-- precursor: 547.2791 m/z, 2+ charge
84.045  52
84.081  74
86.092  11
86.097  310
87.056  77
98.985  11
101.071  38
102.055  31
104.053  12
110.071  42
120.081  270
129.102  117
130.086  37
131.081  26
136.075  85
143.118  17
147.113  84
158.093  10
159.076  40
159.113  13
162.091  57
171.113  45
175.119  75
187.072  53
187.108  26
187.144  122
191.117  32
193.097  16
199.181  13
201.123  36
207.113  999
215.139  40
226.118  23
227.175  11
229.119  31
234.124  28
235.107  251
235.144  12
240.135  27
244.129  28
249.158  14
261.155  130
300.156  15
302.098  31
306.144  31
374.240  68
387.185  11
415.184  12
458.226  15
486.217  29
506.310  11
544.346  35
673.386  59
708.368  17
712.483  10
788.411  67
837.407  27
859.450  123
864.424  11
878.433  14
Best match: SFADEGLLNK (99%)
PTMs: none; Chemical formula: C48H76N12O17; Calculated monoisotopic mass: 1092.5451 Da; Error: -1.4 ppm; Explained intensity: 77%; From protein: L-cystine-binding protein TcyJ (tcyJ, P0AEM9); Residues: 27-36; Observed mass: 1092.544 Da
Labelled peaks:
147.11  y(1)
261.16  y(2)
374.24  y(3)
544.35  y(5)
673.39  y(6)
788.41  y(7)
859.45  y(8)
235.11  b(2)
306.14  b(3)
129.10  y(1)-H2O
130.09  y(1)-NH3
244.13  y(2)-NH3
207.11  a(2)
143.12  GL-CO internal
159.08  AD-CO internal
171.11  GL internal
187.07  AD internal
199.18  LL-CO internal
227.18  LL internal
300.16  EGL internal
302.10  DEG internal
415.18  DEGL internal
84.05  imm E-H2O
84.08  imm K-NH3
86.10  imm L/I
87.06  imm N
102.06  imm E
120.08  imm F

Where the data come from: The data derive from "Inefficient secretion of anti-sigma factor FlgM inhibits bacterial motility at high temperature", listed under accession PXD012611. Taxon: Escherichia coli. SLS lysis with heat and sonication, reduction, alkylation, trypsin digestion, C18 cleanup; pooled peptides split into 6 high-pH fractions for library; nanoLC C18 on Q Exactive Plus, DDA top10 for library, DIA 19 windows for samples. Recorded for this sample: run type: fraction series; material: cells; pool: peptides of all growth temperatures (37°C and 42°C); extract: high pH reversed-phase peptide fraction. Proteolysis was carried out with trypsin.